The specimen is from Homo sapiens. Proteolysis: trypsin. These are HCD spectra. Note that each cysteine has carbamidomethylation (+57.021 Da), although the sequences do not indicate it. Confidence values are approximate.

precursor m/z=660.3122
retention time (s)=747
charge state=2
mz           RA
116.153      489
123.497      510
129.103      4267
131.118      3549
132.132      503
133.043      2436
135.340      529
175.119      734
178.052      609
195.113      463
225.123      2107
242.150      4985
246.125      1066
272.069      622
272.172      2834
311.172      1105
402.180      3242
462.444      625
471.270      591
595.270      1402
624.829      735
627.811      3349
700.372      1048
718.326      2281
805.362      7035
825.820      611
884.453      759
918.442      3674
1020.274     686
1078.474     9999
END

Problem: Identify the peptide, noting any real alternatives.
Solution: IQCISSCAQPR (0.99)

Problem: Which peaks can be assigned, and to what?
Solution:
m/z 175.119: y1+
m/z 272.172: y2+
m/z 471.270: y4+
m/z 718.326: y6+
m/z 805.362: y7+
m/z 918.442: y8+
m/z 1078.474: y9+
m/z 242.150: b2+
m/z 402.180: b3+
m/z 225.123: b2-NH3+
m/z 133.043: immonium C(cam)

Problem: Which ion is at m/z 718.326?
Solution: The identity of the m/z 718.326 peak is y6+: the last 6 residues (SCAQPR), charge 1+.